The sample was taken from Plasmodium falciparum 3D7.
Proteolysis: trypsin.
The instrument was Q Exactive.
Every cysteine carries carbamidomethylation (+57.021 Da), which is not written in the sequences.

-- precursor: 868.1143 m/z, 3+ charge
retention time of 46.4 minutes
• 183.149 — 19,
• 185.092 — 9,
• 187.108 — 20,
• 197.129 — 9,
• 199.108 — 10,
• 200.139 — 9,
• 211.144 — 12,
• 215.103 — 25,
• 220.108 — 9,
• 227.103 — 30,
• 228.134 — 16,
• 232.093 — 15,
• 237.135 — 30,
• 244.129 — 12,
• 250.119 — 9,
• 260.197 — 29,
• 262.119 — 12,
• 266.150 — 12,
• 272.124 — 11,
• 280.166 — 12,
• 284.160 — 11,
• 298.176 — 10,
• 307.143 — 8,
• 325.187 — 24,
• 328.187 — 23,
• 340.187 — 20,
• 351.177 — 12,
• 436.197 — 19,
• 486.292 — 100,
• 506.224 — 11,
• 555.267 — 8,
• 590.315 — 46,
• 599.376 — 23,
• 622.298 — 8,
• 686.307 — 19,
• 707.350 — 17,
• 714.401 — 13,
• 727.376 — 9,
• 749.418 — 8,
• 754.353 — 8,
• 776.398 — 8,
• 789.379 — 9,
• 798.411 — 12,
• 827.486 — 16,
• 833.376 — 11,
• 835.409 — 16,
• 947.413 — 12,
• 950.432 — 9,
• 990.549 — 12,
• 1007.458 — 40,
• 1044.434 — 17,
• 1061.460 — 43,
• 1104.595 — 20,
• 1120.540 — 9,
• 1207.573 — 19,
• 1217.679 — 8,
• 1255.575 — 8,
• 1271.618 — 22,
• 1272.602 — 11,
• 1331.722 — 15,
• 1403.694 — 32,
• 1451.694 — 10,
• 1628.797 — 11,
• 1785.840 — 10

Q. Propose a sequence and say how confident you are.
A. VHNFGMFNNPLNINYLDIPEIK
Confidence: 0.90

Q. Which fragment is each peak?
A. 486.292 = y_4, 1061.460 = b_9, 237.135 = b_2, 260.197 = y_2, 325.187 = internal NPL, 599.376 = y_5, 1104.595 = y_9, 340.187 = internal IPE, 686.307 = b_6, 1044.434 = b_9-NH3, 827.486 = y_7, 1331.722 = y_11, 714.401 = y_6, 351.177 = b_3, 947.413 = b_8, 990.549 = y_8, 506.224 = internal NYLD, 833.376 = b_7, 555.267 = b_5, 1217.679 = y_10

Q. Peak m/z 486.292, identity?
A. What appears at m/z 486.292 is y_4, namely the last 4 residues (PEIK), charge 1+.

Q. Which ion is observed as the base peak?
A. Peak at m/z 486.292, assigned y_4: the last 4 residues (PEIK), charge 1+.

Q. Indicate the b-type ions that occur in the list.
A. b2, b3, b5, b6, b7, b8 and b9.

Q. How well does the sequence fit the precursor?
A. The theoretical m/z is 868.1089, which gives an error of +6.2 ppm.